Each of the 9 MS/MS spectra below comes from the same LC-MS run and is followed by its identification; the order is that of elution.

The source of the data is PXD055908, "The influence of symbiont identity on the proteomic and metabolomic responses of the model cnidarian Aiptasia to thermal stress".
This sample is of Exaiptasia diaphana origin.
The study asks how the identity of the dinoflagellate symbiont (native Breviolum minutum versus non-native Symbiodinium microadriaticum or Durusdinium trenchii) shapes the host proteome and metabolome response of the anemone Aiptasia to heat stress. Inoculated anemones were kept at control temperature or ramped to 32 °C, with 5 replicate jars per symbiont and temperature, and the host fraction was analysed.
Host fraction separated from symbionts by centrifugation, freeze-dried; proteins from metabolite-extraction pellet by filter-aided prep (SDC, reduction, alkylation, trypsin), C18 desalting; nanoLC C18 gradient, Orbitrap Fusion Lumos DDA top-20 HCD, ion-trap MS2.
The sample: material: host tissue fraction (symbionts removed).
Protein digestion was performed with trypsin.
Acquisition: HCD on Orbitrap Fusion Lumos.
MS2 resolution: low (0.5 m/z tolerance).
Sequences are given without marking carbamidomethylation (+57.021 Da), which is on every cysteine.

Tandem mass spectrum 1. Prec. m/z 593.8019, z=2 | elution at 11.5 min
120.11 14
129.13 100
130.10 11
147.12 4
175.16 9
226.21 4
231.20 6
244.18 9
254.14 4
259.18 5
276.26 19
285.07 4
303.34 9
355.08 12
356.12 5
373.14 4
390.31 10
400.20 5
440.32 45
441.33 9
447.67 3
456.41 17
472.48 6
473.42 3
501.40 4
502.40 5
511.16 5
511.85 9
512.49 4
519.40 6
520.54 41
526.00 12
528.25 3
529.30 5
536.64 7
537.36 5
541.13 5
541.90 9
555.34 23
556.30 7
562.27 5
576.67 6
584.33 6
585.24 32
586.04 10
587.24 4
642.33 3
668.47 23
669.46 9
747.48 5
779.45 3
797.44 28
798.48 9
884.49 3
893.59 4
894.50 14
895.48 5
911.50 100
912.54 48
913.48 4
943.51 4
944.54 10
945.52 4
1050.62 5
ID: FKNEIDHQR [high, 99%]
Theoretical neutral mass: 1185.5891 Da; Mass error: +0.1 ppm; Matched intensity: 61%; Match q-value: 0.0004; Stretches of unproven order: none
Peak identities:
120.11 14 ?
129.13 100 ?
130.10 11 ?
147.12 4 ?
175.16 9 y1
226.21 4 ?
231.20 6 ?
244.18 9 ?
254.14 4 ?
259.18 5 b2-NH3
276.26 19 b2
285.07 4 ?
303.34 9 y2
355.08 12 ?
356.12 5 ?
373.14 4 ?
390.31 10 b3
400.20 5 ?
440.32 45 y3
441.33 9 y3 iso1
447.67 3 ?
456.41 17 y7++
472.48 6 ?
473.42 3 ?
501.40 4 b4-H2O
502.40 5 b4-NH3
511.16 5 ?
511.85 9 ?
512.49 4 ?
519.40 6 b4
520.54 41 y8++
526.00 12 ?
528.25 3 ?
529.30 5 ?
536.64 7 ?
537.36 5 y4-H2O
541.13 5 ?
541.90 9 ?
555.34 23 y4
556.30 7 y4 iso1
562.27 5 ?
576.67 6 ?
584.33 6 ?
585.24 32 precursor-H2O++
586.04 10 ?
587.24 4 ?
642.33 3 ?
668.47 23 y5
669.46 9 y5 iso1
747.48 5 b6
779.45 3 y6-H2O
797.44 28 y6
798.48 9 y6 iso1
884.49 3 b7
893.59 4 ?
894.50 14 y7-NH3
895.48 5 y7-NH3 iso1
911.50 100 y7
912.54 48 y7 iso1
913.48 4 ?
943.51 4 ?
944.54 10 ?
945.52 4 ?
1050.62 5 ?

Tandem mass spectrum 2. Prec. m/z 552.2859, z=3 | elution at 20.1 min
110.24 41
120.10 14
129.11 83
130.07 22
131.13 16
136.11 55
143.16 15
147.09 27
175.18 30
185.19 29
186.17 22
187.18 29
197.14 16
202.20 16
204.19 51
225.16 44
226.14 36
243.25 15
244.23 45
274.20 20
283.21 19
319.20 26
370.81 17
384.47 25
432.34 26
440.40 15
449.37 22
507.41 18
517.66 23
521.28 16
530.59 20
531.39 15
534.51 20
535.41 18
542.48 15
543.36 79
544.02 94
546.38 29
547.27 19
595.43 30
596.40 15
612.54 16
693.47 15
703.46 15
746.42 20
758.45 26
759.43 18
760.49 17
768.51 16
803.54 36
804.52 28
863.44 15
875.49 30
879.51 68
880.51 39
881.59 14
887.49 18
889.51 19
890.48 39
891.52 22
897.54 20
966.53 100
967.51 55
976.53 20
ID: KRVPTGEEYYIDGK [high, 99%]
Theoretical neutral mass: 1653.8362 Da; Mass error: -0.2 ppm; Matched intensity: 33%; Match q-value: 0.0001; Stretches of unproven order: K1-R2, V3-E7
Peak identities:
110.24 41 ?
120.10 14 ?
129.11 83 y1-H2O
130.07 22 ?
131.13 16 ?
136.11 55 Imm-Y
143.16 15 b2++
147.09 27 y1
175.18 30 ?
185.19 29 ?
186.17 22 ?
187.18 29 y2-NH3
197.14 16 ?
202.20 16 ?
204.19 51 y2
225.16 44 ?
226.14 36 ?
243.25 15 ?
244.23 45 ?
274.20 20 ?
283.21 19 ?
319.20 26 y3
370.81 17 ?
384.47 25 ?
432.34 26 y4
440.40 15 ?
449.37 22 b8++
507.41 18 ?
517.66 23 ?
521.28 16 ?
530.59 20 ?
531.39 15 ?
534.51 20 ?
535.41 18 ?
542.48 15 ?
543.36 79 ?
544.02 94 ?
546.38 29 precursor-H2O+++
547.27 19 ?
595.43 30 y5
596.40 15 y5 iso1
612.54 16 b10++
693.47 15 ?
703.46 15 ?
746.42 20 ?
758.45 26 y6
759.43 18 ?
760.49 17 ?
768.51 16 b7
803.54 36 ?
804.52 28 ?
863.44 15 ?
875.49 30 ?
879.51 68 b8-H2O
880.51 39 b8-H2O iso1
881.59 14 ?
887.49 18 y7
889.51 19 ?
890.48 39 ?
891.52 22 ?
897.54 20 b8
966.53 100 ?
967.51 55 ?
976.53 20 ?

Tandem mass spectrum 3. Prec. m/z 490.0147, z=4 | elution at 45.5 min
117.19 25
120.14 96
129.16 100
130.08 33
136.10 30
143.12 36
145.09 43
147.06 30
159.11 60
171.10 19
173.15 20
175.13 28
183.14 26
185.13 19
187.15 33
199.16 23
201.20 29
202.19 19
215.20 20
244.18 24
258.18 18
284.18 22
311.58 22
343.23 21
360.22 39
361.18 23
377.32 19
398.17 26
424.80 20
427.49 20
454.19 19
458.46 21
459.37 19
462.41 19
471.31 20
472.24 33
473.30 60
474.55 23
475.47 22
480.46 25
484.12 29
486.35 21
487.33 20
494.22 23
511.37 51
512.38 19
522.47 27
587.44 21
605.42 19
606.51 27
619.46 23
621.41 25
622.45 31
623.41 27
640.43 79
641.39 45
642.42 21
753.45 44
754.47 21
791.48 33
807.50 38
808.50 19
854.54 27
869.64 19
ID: SGGSTDIKPLFTIEINHK [high, 99%]
Theoretical neutral mass: 1956.0316 Da; Mass error: -1.0 ppm; Matched intensity: 33%; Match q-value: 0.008; Stretches of unproven order: S1-G2, G3-K8, P9-F11
Peak identities:
117.19 25 a2
120.14 96 Imm-F
129.16 100 y1-H2O
130.08 33 ?
136.10 30 ?
143.12 36 ?
145.09 43 b2
147.06 30 y1
159.11 60 ?
171.10 19 ?
173.15 20 ?
175.13 28 ?
183.14 26 ?
185.13 19 ?
187.15 33 ?
199.16 23 ?
201.20 29 ?
202.19 19 ?
215.20 20 ?
244.18 24 ?
258.18 18 ?
284.18 22 y2
311.58 22 ?
343.23 21 ?
360.22 39 ?
361.18 23 ?
377.32 19 y6++
398.17 26 y3
424.80 20 ?
427.49 20 ?
454.19 19 ?
458.46 21 ?
459.37 19 ?
462.41 19 ?
471.31 20 ?
472.24 33 ?
473.30 60 ?
474.55 23 ?
475.47 22 ?
480.46 25 ?
484.12 29 ?
486.35 21 ?
487.33 20 ?
494.22 23 ?
511.37 51 y4
512.38 19 y4 iso1
522.47 27 ?
587.44 21 ?
605.42 19 ?
606.51 27 y10++
619.46 23 ?
621.41 25 ?
622.45 31 ?
623.41 27 ?
640.43 79 y5
641.39 45 ?
642.42 21 ?
753.45 44 y6
754.47 21 y6 iso1
791.48 33 ?
807.50 38 ?
808.50 19 ?
854.54 27 y7
869.64 19 ?

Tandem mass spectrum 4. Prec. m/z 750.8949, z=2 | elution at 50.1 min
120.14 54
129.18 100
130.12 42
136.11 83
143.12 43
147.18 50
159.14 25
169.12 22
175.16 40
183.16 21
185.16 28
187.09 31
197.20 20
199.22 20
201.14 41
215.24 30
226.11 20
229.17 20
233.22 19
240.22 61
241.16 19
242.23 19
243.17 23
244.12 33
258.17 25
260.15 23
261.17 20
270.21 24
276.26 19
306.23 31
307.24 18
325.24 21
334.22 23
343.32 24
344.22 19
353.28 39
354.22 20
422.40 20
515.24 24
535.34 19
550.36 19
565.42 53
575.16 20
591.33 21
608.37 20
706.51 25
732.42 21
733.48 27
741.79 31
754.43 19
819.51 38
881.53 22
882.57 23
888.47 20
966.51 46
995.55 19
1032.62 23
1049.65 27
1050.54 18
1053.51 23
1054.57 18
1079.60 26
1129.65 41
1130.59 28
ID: [Gln->pyro-Glu]-QQLVDDHFLFKK [high, 99%]
Theoretical neutral mass: 1499.7773 Da; Mass error: -1.3 ppm; Matched intensity: 33%; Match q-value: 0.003; Stretches of unproven order: Q1-Q2, H7-F8, F10-K11
Peak identities:
120.14 54 Imm-F
129.18 100 y1-H2O
130.12 42 ?
136.11 83 ?
143.12 43 ?
147.18 50 y1
159.14 25 ?
169.12 22 ?
175.16 40 ?
183.16 21 ?
185.16 28 ?
187.09 31 ?
197.20 20 ?
199.22 20 ?
201.14 41 ?
215.24 30 ?
226.11 20 ?
229.17 20 ?
233.22 19 ?
240.22 61 b2
241.16 19 ?
242.23 19 ?
243.17 23 ?
244.12 33 ?
258.17 25 ?
260.15 23 ?
261.17 20 ?
270.21 24 ?
276.26 19 ?
306.23 31 ?
307.24 18 ?
325.24 21 a3
334.22 23 ?
343.32 24 ?
344.22 19 ?
353.28 39 b3
354.22 20 ?
422.40 20 y3
515.24 24 ?
535.34 19 y4
550.36 19 b5-NH3
565.42 53 ?
575.16 20 y9++
591.33 21 ?
608.37 20 ?
706.51 25 ?
732.42 21 ?
733.48 27 ?
741.79 31 precursor-H2O++
754.43 19 ?
819.51 38 y6
881.53 22 ?
882.57 23 ?
888.47 20 ?
966.51 46 b8
995.55 19 ?
1032.62 23 y8-NH3
1049.65 27 y8
1050.54 18 y8 iso1
1053.51 23 ?
1054.57 18 ?
1079.60 26 b9
1129.65 41 ?
1130.59 28 ?

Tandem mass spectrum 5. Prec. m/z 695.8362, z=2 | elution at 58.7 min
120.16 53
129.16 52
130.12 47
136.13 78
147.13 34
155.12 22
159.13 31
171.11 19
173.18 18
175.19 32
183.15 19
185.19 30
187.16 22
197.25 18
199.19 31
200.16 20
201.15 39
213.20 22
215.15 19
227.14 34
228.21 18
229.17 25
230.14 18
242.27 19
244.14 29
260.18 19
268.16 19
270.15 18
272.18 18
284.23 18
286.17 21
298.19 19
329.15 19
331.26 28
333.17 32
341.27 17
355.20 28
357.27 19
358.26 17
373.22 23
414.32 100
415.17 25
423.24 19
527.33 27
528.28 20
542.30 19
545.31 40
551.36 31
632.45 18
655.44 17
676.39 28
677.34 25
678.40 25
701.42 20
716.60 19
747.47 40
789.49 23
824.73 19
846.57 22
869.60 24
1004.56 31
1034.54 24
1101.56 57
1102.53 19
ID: [Gln->pyro-Glu]-QTCGDVGYIPGLK [high, 99%]
Theoretical neutral mass: 1389.6599 Da; Mass error: -1.4 ppm; Matched intensity: 33%; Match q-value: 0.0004; Stretches of unproven order: Q1-T2, G4-D5, P10-G11
Peak identities:
120.16 53 ?
129.16 52 y1-H2O
130.12 47 ?
136.13 78 Imm-Y
147.13 34 y1
155.12 22 ?
159.13 31 ?
171.11 19 ?
173.18 18 ?
175.19 32 ?
183.15 19 ?
185.19 30 a2
187.16 22 ?
197.25 18 ?
199.19 31 ?
200.16 20 ?
201.15 39 ?
213.20 22 b2
215.15 19 ?
227.14 34 ?
228.21 18 ?
229.17 25 ?
230.14 18 ?
242.27 19 y2-H2O
244.14 29 ?
260.18 19 y2
268.16 19 ?
270.15 18 ?
272.18 18 ?
284.23 18 ?
286.17 21 ?
298.19 19 ?
329.15 19 ?
331.26 28 ?
333.17 32 ?
341.27 17 ?
355.20 28 b3-H2O
357.27 19 ?
358.26 17 ?
373.22 23 b3
414.32 100 y4
415.17 25 y4 iso1
423.24 19 ?
527.33 27 y5
528.28 20 ?
542.30 19 ?
545.31 40 b5
551.36 31 ?
632.45 18 ?
655.44 17 ?
676.39 28 ?
677.34 25 ?
678.40 25 ?
701.42 20 b7
716.60 19 ?
747.47 40 y7
789.49 23 ?
824.73 19 ?
846.57 22 y8
869.60 24 ?
1004.56 31 ?
1034.54 24 ?
1101.56 57 ?
1102.53 19 ?

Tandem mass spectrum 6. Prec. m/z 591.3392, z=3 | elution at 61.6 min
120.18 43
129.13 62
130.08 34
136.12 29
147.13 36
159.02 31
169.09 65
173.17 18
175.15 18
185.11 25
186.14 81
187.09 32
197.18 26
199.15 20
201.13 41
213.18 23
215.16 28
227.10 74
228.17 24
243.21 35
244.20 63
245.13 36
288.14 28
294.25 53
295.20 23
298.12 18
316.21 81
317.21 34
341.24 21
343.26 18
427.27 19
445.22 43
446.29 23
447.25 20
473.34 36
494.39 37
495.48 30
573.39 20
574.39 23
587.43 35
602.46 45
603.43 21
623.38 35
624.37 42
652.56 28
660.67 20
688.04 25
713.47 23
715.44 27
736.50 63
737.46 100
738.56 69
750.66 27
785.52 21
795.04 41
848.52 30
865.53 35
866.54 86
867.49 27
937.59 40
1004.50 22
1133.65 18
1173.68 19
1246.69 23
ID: GQSPVVLAQHVLAEVPK [high, 99%]
Theoretical neutral mass: 1770.9992 Da; Mass error: -1.9 ppm; Matched intensity: 16%; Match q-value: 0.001; Stretches of unproven order: G1-Q2, P4-V5, V6-E14
Peak identities:
120.18 43 ?
129.13 62 y1-H2O
130.08 34 ?
136.12 29 ?
147.13 36 y1
159.02 31 ?
169.09 65 ?
173.17 18 ?
175.15 18 ?
185.11 25 ?
186.14 81 b2
187.09 32 ?
197.18 26 ?
199.15 20 ?
201.13 41 ?
213.18 23 ?
215.16 28 ?
227.10 74 ?
228.17 24 ?
243.21 35 ?
244.20 63 y2
245.13 36 ?
288.14 28 ?
294.25 53 ?
295.20 23 ?
298.12 18 ?
316.21 81 ?
317.21 34 ?
341.24 21 y9+++ or b7++
343.26 18 y3
427.27 19 ?
445.22 43 ?
446.29 23 ?
447.25 20 ?
473.34 36 ?
494.39 37 ?
495.48 30 ?
573.39 20 ?
574.39 23 ?
587.43 35 ?
602.46 45 ?
603.43 21 ?
623.38 35 ?
624.37 42 ?
652.56 28 y12++
660.67 20 ?
688.04 25 ?
713.47 23 ?
715.44 27 b14++
736.50 63 ?
737.46 100 ?
738.56 69 ?
750.66 27 y14++
785.52 21 ?
795.04 41 ?
848.52 30 ?
865.53 35 ?
866.54 86 ?
867.49 27 ?
937.59 40 ?
1004.50 22 ?
1133.65 18 ?
1173.68 19 ?
1246.69 23 ?

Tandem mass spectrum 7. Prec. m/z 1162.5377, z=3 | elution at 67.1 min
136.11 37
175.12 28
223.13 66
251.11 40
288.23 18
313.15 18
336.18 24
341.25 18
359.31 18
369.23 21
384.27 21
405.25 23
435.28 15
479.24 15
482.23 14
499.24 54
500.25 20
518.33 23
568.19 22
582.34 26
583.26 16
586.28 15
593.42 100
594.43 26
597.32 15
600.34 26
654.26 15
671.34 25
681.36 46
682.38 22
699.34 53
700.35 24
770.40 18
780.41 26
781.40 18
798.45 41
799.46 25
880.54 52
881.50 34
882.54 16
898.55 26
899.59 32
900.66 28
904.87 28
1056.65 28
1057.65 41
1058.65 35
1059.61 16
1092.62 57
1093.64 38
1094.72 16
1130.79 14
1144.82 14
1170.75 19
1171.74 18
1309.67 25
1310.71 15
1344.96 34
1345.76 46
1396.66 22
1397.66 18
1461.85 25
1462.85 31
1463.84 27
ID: SYIDGYVPSQADTVVFESMSGCPDSSLPHALR [fairly high, 90%]
Theoretical neutral mass: 3484.5915 Da; Mass error: -0.1 ppm; Matched intensity: 54%; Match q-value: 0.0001; Stretches of unproven order: S1-Y2, I3-D4, G5-Y6, P8-M19, G21-C22, P23-D24, S25-L27, P28-H29
Peak identities:
136.11 37 Imm-Y
175.12 28 y1
223.13 66 a2
251.11 40 b2
288.23 18 y2
313.15 18 ?
336.18 24 a3
341.25 18 y3-H2O
359.31 18 y3
369.23 21 ?
384.27 21 ?
405.25 23 ?
435.28 15 ?
479.24 15 b4
482.23 14 ?
499.24 54 ?
500.25 20 ?
518.33 23 b5-H2O
568.19 22 ?
582.34 26 ?
583.26 16 ?
586.28 15 ?
593.42 100 y5
594.43 26 y5 iso1
597.32 15 ?
600.34 26 ?
654.26 15 ?
671.34 25 a6
681.36 46 b6-H2O
682.38 22 b6-H2O iso1
699.34 53 b6
700.35 24 b6 iso1
770.40 18 a7
780.41 26 b7-H2O
781.40 18 ?
798.45 41 b7
799.46 25 b7 iso1
880.54 52 y8
881.50 34 y8 iso1
882.54 16 ?
898.55 26 ?
899.59 32 ?
900.66 28 ?
904.87 28 ?
1056.65 28 ?
1057.65 41 ?
1058.65 35 ?
1059.61 16 ?
1092.62 57 y10
1093.64 38 y10 iso1
1094.72 16 ?
1130.79 14 ?
1144.82 14 ?
1170.75 19 ?
1171.74 18 ?
1309.67 25 y12
1310.71 15 y12 iso1
1344.96 34 y25++
1345.76 46 ?
1396.66 22 y13
1397.66 18 ?
1461.85 25 ?
1462.85 31 ?
1463.84 27 ?

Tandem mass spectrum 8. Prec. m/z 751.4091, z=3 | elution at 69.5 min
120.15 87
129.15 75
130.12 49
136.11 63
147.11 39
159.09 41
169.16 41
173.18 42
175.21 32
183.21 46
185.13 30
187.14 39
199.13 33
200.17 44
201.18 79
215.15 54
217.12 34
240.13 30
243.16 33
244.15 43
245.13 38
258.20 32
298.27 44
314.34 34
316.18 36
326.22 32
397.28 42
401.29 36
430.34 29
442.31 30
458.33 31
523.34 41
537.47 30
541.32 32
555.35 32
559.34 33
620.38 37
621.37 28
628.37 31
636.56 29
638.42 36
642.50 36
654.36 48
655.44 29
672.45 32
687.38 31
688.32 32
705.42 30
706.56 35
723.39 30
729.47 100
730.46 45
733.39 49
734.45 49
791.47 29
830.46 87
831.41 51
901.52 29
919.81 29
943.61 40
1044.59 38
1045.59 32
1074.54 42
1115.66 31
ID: ELTASGIPISPAATITPEGWLK [high, 99%]
Theoretical neutral mass: 2251.2100 Da; Mass error: -2.0 ppm; Matched intensity: 32%; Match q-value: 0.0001; Stretches of unproven order: E1-L2, T3-A4, S5-G6, P8-S10, P11-A12, P17-L21
Peak identities:
120.15 87 ?
129.15 75 y1-H2O
130.12 49 ?
136.11 63 ?
147.11 39 y1
159.09 41 Imm-W
169.16 41 ?
173.18 42 ?
175.21 32 ?
183.21 46 ?
185.13 30 ?
187.14 39 ?
199.13 33 ?
200.17 44 ?
201.18 79 ?
215.15 54 a2
217.12 34 ?
240.13 30 ?
243.16 33 b2
244.15 43 ?
245.13 38 ?
258.20 32 ?
298.27 44 ?
314.34 34 ?
316.18 36 a3
326.22 32 ?
397.28 42 ?
401.29 36 ?
430.34 29 ?
442.31 30 ?
458.33 31 ?
523.34 41 ?
537.47 30 ?
541.32 32 ?
555.35 32 ?
559.34 33 b6
620.38 37 ?
621.37 28 ?
628.37 31 ?
636.56 29 ?
638.42 36 ?
642.50 36 y12++
654.36 48 ?
655.44 29 ?
672.45 32 b7
687.38 31 ?
688.32 32 ?
705.42 30 ?
706.56 35 ?
723.39 30 ?
729.47 100 y6
730.46 45 y6 iso1
733.39 49 ?
734.45 49 ?
791.47 29 ?
830.46 87 y7
831.41 51 y7 iso1
901.52 29 ?
919.81 29 y18++
943.61 40 y8
1044.59 38 y9
1045.59 32 y9 iso1
1074.54 42 ?
1115.66 31 y10

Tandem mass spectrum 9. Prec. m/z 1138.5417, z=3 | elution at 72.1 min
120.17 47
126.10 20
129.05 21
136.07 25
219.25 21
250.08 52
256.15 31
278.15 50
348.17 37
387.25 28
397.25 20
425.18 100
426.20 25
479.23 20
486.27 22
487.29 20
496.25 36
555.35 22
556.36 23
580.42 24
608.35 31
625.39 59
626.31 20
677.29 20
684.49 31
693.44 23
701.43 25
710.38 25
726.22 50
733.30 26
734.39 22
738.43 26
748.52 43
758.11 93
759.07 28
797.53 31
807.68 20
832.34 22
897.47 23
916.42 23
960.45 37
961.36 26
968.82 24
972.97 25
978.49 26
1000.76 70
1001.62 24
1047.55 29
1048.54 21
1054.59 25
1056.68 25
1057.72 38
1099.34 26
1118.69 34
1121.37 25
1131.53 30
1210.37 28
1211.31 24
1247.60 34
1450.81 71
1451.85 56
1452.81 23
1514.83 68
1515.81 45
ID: NYFAEIEQSAFNPASMVPGIEASPDKM[Oxidation]LQGR [high, 99%]
Theoretical neutral mass: 3412.6068 Da; Mass error: -1.0 ppm; Matched intensity: 55%; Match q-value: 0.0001; Stretches of unproven order: N1-Y2, E7-Q8, S9-A10, P13-A14, S15-M16, P18-I20, P24-D25, K26-R31
Peak identities:
120.17 47 Imm-F
126.10 20 ?
129.05 21 ?
136.07 25 Imm-Y
219.25 21 ?
250.08 52 a2
256.15 31 ?
278.15 50 b2
348.17 37 ?
387.25 28 ?
397.25 20 a3
425.18 100 b3
426.20 25 b3 iso1
479.23 20 b4-NH3
486.27 22 ?
487.29 20 ?
496.25 36 b4
555.35 22 ?
556.36 23 ?
580.42 24 ?
608.35 31 ?
625.39 59 b5
626.31 20 b5 iso1
677.29 20 ?
684.49 31 ?
693.44 23 ?
701.43 25 ?
710.38 25 a6
726.22 50 ?
733.30 26 ?
734.39 22 ?
738.43 26 b6
748.52 43 y6
758.11 93 y14++
759.07 28 ?
797.53 31 ?
807.68 20 y15++
832.34 22 ?
897.47 23 ?
916.42 23 y17++
960.45 37 y8
961.36 26 y8 iso1
968.82 24 ?
972.97 25 ?
978.49 26 b8-NH3
1000.76 70 y19++
1001.62 24 ?
1047.55 29 y9
1048.54 21 y9 iso1
1054.59 25 ?
1056.68 25 ?
1057.72 38 y20++
1099.34 26 ?
1118.69 34 y10
1121.37 25 ?
1131.53 30 y21++
1210.37 28 y23++
1211.31 24 ?
1247.60 34 y11
1450.81 71 ?
1451.85 56 ?
1452.81 23 ?
1514.83 68 y14
1515.81 45 y14 iso1